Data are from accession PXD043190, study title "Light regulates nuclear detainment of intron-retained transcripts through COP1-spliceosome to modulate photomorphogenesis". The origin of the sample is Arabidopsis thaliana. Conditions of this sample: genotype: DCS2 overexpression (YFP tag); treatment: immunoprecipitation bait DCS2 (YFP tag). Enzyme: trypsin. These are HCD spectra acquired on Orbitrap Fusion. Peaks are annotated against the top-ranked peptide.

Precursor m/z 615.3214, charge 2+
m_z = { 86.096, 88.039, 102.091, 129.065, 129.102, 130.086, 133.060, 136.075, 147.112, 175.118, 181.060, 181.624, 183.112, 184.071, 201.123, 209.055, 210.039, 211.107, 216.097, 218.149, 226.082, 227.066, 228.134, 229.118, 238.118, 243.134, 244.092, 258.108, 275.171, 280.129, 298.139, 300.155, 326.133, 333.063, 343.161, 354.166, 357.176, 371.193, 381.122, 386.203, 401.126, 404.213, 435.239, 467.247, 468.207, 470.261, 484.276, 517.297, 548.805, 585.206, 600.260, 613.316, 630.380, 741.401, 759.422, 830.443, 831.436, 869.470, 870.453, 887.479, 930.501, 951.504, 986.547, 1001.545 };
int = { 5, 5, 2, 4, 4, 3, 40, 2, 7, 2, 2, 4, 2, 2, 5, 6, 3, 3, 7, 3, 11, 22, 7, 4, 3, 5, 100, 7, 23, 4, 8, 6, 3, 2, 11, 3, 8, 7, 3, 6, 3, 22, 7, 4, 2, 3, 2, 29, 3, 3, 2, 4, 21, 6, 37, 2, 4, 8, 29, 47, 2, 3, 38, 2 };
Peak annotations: y1 (147.112); y2 (218.149); y3 (275.171); y4 (404.213); y5 (517.297); y6 (630.380); y7 (759.422); y8 (887.479); y9 (986.547); b2 (244.092); b3 (343.161); b5 (600.260); y1-H2O (129.102); y1-NH3 (130.086); y2-NH3 (201.123); y4-H2O (386.203); y8-H2O (869.470); y8-NH3 (870.453); y8-H2O^2 (435.239); y10-H2O^2 (548.805); b2-H2O (226.082); b2-NH3 (227.066); b3-NH3 (326.133); a1 (88.039); a2 (216.097); internal-GA (129.065); internal-QV (228.134); internal-EI (243.134); internal-QE (258.108); internal-LEG (300.155); internal-VQE (357.176); internal-QEI (371.193); internal-VQEI (470.261); internal-QEIL (484.276); L/I immonium (86.096)
Peptide call: DQVQEILEGAK (firm)
Modifications: none; Molecular formula: C52H88N14O20; Precursor error: -1.4 ppm; Precursor neutral mass: 1228.628 Da; Order not shown by the fragments: D1-Q2